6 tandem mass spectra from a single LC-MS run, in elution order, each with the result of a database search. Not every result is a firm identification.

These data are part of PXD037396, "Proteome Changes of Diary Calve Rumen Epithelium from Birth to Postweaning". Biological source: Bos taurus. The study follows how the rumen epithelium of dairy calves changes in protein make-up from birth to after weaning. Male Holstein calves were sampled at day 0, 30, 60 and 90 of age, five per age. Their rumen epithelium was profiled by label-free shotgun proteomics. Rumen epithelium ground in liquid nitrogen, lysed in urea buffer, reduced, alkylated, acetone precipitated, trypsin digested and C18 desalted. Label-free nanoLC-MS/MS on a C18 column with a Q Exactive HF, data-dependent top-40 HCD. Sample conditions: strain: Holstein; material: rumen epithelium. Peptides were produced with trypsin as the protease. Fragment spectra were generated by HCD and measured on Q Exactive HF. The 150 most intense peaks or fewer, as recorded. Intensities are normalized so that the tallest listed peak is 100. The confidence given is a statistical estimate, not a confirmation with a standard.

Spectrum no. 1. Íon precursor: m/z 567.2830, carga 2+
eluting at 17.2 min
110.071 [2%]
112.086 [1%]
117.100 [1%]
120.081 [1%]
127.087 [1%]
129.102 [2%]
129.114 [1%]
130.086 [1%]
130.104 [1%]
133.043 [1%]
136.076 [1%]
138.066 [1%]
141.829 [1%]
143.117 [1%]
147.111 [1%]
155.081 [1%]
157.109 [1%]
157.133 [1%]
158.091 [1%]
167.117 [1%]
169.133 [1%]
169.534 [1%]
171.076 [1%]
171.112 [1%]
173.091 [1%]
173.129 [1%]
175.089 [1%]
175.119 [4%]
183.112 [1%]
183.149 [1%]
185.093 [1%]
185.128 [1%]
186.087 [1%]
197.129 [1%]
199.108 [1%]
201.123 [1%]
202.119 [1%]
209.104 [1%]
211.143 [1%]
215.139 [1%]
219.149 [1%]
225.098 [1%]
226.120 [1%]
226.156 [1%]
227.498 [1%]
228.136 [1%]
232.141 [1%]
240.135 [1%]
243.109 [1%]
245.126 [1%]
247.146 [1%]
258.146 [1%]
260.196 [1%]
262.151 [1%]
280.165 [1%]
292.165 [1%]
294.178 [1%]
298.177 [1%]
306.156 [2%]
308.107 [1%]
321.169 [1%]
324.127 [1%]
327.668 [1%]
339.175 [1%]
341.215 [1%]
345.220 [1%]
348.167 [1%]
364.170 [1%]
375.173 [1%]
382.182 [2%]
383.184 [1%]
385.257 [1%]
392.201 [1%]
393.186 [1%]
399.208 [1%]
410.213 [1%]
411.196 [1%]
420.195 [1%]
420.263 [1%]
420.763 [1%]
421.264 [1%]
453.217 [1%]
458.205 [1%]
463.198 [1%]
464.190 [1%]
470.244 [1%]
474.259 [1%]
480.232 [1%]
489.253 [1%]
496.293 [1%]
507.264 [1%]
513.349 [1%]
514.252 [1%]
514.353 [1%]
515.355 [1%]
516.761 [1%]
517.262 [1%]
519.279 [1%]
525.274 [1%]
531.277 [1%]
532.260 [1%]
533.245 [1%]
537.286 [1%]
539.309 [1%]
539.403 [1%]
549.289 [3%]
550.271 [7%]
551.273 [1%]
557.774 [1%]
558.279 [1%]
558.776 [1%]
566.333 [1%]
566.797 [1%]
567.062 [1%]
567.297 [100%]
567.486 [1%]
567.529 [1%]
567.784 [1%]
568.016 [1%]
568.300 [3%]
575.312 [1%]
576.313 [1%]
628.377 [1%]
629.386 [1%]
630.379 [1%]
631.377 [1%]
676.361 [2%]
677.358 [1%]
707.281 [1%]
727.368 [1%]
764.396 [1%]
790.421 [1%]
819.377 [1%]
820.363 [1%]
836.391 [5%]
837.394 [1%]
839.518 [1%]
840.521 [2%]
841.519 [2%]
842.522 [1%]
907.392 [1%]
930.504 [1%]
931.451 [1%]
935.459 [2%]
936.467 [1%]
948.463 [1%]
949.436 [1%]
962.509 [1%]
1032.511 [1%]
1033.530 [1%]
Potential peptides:
- TPVC(cam)TTELGR (prob. 0.99)
Ions assigned: 112.09 immonium R-17, 129.11 immonium R, 133.04 immonium C(cam), 157.11 y1-18, 158.09 y1-17, 171.11 a2, 175.12 y1, 199.11 b2, 232.14 y2, 280.17 b3-18, 298.18 b3, 345.22 y3, 458.21 b4, 474.26 y4, 516.76 y9^2, 517.26 y9^2 13C, 558.28 parent-18^2, 558.78 parent-18^2 13C, 575.31 y5, 576.31 y5 13C, 676.36 y6, 677.36 y6 13C, 836.39 y7, 837.39 y7 13C, 935.46 y8, 936.47 y8 13C, 1032.51 y9

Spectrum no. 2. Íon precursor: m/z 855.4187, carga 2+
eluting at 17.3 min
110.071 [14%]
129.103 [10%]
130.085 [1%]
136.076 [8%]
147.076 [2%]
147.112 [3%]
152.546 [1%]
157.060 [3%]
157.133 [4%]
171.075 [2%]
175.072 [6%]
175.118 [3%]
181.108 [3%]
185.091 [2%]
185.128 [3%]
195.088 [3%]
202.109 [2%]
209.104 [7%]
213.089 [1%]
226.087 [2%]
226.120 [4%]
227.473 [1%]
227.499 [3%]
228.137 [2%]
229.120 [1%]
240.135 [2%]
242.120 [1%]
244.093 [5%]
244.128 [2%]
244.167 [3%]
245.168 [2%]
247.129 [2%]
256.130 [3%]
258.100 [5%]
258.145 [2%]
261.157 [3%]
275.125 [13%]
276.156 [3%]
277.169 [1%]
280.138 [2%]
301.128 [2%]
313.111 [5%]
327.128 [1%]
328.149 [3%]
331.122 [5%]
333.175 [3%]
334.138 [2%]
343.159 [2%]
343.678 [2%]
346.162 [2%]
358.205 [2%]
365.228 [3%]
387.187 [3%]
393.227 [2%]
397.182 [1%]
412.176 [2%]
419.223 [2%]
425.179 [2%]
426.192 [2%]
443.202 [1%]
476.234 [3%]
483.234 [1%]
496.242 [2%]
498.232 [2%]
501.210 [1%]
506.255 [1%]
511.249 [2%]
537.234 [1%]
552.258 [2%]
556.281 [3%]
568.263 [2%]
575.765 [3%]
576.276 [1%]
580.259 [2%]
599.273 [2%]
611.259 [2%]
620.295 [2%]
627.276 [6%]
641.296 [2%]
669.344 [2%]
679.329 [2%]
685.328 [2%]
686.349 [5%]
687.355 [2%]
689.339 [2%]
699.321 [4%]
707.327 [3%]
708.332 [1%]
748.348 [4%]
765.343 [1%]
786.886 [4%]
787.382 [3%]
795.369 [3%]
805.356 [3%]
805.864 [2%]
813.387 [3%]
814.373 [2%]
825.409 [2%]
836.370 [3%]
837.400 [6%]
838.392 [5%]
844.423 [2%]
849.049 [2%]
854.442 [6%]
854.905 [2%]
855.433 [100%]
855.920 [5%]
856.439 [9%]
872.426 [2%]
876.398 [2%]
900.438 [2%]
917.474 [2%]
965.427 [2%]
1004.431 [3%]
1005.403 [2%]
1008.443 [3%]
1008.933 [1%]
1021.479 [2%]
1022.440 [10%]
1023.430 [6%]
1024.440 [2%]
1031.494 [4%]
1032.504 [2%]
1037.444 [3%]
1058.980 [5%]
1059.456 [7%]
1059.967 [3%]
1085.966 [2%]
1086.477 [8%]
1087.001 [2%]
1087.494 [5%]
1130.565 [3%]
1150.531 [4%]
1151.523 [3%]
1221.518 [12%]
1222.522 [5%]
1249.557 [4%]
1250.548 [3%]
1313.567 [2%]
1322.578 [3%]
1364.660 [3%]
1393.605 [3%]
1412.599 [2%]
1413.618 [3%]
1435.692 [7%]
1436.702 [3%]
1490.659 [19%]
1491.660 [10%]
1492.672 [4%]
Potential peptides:
- HHAAYVN(deam)NLNVAEEK (prob. 0.70)
- HHAAYVNN(deam)LNVAEEK (prob. 0.25)
Too few site-determining ions to place the modification firmly.
Ions assigned, assuming the first: 110.07 immonium H, 129.10 y1-18, 130.09 y1-17, 136.08 immonium Y, 147.11 y1, 247.13 a2, 258.15 y2-18, 275.13 b2, 276.16 y2, 280.14 internal HAA, 328.15 b3-18, 343.16 internal N(deam)NL, 346.16 b3, 387.19 y3-18, 443.20 internal HAAY, 476.23 y4, 511.25 b9^2, 568.26 b10^2, 580.26 b5, 679.33 b6, 689.34 y6, 786.89 y14^2, 787.38 y14^2 13C, 1021.48 b9, 1031.49 y9, 1032.50 y9 13C, 1130.57 y10, 1364.66 y12, 1435.69 y13, 1436.70 y13 13C

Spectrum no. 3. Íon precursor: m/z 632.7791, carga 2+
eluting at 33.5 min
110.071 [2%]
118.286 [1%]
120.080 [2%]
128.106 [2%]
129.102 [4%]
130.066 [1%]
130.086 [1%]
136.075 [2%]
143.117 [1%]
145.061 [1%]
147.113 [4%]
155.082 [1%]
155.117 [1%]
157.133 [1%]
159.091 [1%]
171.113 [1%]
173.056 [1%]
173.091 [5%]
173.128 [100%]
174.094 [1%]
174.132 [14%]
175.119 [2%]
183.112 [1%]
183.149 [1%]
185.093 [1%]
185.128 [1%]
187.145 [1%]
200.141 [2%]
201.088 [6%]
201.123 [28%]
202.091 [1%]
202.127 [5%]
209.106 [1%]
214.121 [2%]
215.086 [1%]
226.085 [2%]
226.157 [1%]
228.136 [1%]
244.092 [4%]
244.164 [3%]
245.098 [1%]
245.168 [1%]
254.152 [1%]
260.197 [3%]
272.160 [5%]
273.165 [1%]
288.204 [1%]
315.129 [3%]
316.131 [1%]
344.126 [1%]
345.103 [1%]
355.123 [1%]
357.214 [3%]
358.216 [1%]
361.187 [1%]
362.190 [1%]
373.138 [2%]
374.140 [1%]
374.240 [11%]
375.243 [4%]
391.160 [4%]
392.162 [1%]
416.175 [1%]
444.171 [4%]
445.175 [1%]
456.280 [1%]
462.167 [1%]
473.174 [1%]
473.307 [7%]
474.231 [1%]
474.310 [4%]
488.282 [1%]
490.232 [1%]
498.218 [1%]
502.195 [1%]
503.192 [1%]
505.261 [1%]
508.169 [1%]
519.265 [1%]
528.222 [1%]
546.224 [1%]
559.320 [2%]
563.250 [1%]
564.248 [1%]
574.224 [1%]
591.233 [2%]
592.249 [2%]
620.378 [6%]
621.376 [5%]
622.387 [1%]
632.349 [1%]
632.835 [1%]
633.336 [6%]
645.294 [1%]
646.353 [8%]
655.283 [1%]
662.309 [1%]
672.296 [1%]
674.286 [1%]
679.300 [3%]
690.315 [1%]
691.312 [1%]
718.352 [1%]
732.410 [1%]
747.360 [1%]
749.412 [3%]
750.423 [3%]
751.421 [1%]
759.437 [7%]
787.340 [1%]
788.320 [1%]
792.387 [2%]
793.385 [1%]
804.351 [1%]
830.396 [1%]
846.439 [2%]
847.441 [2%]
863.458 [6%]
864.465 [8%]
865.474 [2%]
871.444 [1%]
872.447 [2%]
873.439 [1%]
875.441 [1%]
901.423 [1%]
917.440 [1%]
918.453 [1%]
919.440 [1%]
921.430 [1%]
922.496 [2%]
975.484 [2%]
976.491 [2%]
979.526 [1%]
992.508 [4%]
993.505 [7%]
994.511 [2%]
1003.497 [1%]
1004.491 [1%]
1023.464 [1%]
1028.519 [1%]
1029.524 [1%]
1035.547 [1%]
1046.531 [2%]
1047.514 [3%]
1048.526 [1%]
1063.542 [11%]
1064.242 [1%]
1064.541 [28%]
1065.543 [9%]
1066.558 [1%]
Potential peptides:
- (+26)-MGEEIC(cam)AC(cam)IR (prob. 0.40)
- something else (prob. 0.60)
Ions assigned: 175.12 y1, 215.09 b2, 288.20 y2, 344.13 b3, 445.18 a4, 473.17 b4, 519.27 y4, 679.30 y5, 792.39 y6, 793.39 y6 13C, 921.43 y7

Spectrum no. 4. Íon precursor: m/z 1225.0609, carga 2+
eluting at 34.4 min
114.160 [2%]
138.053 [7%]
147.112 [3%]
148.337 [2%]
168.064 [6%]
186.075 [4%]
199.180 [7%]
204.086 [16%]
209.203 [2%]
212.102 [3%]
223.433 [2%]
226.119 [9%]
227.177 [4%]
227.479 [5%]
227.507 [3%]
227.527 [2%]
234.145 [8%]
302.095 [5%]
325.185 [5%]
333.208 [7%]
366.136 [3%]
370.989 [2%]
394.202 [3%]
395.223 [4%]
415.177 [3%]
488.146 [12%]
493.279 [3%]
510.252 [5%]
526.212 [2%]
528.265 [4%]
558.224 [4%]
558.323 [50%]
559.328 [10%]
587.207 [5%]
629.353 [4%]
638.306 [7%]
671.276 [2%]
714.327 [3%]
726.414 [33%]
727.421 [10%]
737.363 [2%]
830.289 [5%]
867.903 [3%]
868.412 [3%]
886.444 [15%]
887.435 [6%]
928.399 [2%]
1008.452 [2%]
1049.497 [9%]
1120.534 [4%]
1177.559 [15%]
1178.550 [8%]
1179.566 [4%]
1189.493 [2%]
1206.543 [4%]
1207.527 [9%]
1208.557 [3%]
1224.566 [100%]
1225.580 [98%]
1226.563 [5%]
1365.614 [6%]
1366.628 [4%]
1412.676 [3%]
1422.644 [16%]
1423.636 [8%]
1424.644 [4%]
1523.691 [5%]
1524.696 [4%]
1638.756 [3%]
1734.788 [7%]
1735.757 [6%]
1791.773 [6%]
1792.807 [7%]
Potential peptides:
- LLEGDEGPNTGGMGAYC(cam)PAPQVSK at M+1 (prob. 0.90)
Ions assigned: 147.11 y1, 199.18 a2, 212.10 internal PN, 226.12 internal PQ, 227.18 b2, 234.15 y2, 302.10 internal EGD, 325.19 internal PQV, 333.21 y3, 395.22 b4-18, 415.18 internal LEGD, 510.25 b5-18, 528.27 b5, 558.32 y5, 559.33 y5 13C, 629.35 y6, 714.33 b7, 726.41 y7, 727.42 y7 13C, 867.90 y17^2, 868.41 y17^2 13C, 886.44 y8, 1008.45 b10-18, 1049.50 y9, 1120.53 y10, 1177.56 y11, 1365.61 y13, 1366.63 y13 13C, 1422.64 y14, 1423.64 y14 13C, 1424.64 y14 13C2, 1523.69 y15, 1524.70 y15 13C, 1734.79 y17, 1791.77 y18

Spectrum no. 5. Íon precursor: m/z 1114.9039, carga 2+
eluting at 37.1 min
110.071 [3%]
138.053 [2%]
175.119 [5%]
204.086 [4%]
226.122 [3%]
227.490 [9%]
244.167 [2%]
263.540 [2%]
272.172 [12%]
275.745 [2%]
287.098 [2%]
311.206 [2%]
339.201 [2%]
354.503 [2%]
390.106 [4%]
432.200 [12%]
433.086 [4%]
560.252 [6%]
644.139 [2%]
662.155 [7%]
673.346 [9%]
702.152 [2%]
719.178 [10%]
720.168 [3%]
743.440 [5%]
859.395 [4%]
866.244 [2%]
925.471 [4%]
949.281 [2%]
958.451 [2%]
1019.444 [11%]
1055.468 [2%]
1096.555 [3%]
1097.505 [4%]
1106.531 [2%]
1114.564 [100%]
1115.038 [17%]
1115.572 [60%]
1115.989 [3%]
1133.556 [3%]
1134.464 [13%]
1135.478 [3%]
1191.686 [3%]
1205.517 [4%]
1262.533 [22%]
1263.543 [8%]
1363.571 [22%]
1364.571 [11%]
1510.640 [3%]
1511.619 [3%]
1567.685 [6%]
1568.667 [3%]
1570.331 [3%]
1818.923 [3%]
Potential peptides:
- C(pyrocam)EC(cam)NDGFTGADC(cam)GELQC(cam)PR (prob. 0.75)
- something else (prob. 0.25)
Ions assigned: 175.12 y1, 272.17 y2, 287.10 internal NDG, 390.11 internal C(cam)ND, 432.20 y3, 433.09 b3, 644.14 b5-18, 662.16 b5, 673.35 y5, 702.15 b6-17, 719.18 b6, 866.24 b7, 949.28 b8-18, 1019.44 y8, 1134.46 y9, 1205.52 y10, 1262.53 y11, 1263.54 y11 13C, 1363.57 y12, 1364.57 y12 13C, 1510.64 y13, 1567.69 y14

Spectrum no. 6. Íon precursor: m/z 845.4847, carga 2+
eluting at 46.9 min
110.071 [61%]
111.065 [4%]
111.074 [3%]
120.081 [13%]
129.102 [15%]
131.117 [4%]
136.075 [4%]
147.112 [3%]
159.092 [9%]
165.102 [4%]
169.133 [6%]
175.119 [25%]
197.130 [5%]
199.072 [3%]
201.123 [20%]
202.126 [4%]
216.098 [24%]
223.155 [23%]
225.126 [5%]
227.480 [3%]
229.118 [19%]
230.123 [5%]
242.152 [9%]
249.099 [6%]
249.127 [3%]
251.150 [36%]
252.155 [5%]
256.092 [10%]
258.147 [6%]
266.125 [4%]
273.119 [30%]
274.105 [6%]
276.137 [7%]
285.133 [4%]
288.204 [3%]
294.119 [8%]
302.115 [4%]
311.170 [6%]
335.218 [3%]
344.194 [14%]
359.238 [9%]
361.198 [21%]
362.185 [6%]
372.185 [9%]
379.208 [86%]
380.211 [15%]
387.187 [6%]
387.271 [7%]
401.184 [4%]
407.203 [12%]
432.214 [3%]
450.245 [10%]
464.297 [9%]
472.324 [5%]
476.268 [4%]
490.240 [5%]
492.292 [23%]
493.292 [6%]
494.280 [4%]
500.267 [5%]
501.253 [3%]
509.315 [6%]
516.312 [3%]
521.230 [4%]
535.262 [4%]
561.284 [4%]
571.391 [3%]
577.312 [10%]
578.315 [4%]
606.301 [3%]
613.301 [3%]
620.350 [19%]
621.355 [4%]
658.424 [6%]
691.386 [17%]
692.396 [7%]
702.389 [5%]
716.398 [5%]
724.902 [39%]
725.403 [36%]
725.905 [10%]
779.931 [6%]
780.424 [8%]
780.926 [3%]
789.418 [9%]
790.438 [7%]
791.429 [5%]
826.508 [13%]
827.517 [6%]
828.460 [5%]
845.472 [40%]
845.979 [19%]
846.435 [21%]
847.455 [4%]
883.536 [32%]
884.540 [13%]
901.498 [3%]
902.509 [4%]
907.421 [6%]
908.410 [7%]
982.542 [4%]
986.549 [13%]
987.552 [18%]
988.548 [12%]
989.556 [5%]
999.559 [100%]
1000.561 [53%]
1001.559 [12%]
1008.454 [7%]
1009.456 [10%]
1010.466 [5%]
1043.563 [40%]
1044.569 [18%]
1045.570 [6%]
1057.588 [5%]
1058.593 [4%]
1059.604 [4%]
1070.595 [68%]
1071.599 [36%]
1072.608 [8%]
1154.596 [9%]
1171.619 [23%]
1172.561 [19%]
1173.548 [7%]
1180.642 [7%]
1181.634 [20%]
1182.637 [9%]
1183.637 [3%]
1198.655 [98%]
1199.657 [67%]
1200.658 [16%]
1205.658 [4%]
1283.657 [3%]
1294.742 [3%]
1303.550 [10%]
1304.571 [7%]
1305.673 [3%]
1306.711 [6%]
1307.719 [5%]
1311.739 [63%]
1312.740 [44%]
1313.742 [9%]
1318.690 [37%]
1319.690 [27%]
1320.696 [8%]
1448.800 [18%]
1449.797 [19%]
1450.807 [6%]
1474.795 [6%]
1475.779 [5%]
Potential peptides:
- LQHLQAPLSWELVR (prob. 0.90)
Ions assigned: 110.07 immonium H, 111.07 immonium H 13C, 159.09 immonium W, 175.12 y1, 201.12 internal LS, 202.13 internal LS 13C, 223.16 internal HL-28, 225.13 b2-17, 242.15 b2, 251.15 internal HL, 252.16 internal HL 13C, 266.13 internal QH, 361.20 b3-18, 362.19 b3-17, 379.21 b3, 380.21 b3 13C, 387.27 y3, 450.25 internal HLQA, 464.30 a4, 492.29 b4, 493.29 b4 13C, 516.31 y4, 613.30 internal PLSWE, 620.35 b5, 621.36 b5 13C, 691.39 b6, 702.39 y5, 724.90 y12^2, 725.40 y12^2 13C, 725.91 y12^2 13C2, 779.93 y13-18^2, 780.42 y13-17^2, 780.93 y13-17^2 13C, 789.42 y6, 845.47 parent^2, 845.98 parent^2 13C, 902.51 y7, 982.54 y8-17, 999.56 y8, 1000.56 y8 13C, 1001.56 y8 13C2, 1070.60 y9, 1071.60 y9 13C, 1072.61 y9 13C2, 1180.64 y10-18, 1181.63 y10-17, 1182.64 y10-17 13C, 1183.64 y10-17 13C2, 1198.66 y10, 1199.66 y10 13C, 1200.66 y10 13C2, 1311.74 y11, 1312.74 y11 13C, 1313.74 y11 13C2, 1448.80 y12, 1449.80 y12 13C, 1450.81 y12 13C2